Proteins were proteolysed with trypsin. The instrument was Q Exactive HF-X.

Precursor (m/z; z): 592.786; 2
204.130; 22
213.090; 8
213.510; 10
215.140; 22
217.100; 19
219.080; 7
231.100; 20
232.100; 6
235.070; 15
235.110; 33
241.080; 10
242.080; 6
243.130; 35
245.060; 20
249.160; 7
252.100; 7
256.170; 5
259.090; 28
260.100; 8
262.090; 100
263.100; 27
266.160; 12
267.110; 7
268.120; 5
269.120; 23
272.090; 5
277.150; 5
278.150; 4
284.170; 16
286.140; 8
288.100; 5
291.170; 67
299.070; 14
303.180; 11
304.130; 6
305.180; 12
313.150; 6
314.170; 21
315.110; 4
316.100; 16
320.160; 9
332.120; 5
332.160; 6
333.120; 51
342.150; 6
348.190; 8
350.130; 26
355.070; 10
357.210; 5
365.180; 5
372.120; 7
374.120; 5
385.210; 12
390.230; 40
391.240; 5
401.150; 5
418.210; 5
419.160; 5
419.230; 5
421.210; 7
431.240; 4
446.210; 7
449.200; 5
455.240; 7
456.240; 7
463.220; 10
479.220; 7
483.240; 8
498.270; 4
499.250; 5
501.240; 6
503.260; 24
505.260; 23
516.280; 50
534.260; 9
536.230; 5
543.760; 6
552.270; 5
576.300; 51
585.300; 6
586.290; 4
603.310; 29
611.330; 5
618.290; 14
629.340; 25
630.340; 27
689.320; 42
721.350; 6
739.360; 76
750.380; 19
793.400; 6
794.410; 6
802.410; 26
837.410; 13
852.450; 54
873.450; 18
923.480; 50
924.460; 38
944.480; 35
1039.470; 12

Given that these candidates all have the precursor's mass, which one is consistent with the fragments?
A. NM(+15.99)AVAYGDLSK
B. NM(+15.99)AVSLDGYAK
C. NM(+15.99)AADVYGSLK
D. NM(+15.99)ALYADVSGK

Candidate D. b and y ions that find a matching peak: 4 for A, 4 for B, 4 for C and 10 for D.

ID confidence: 99%
Ions assigned:
291.170	y3
390.230	y4
505.260	y5
576.300	y6
739.360	y7
852.450	y8
923.480	y9
262.090	b2
333.120	b3
446.210	b4
721.350	y7-H2O
418.210	y8-NH3++
245.060	b2-NH3
315.110	b3-H2O
316.100	b3-NH3
286.140	internal ADV
348.190	internal ALY
419.230	internal ALYA
449.200	internal YADV
463.220	internal LYAD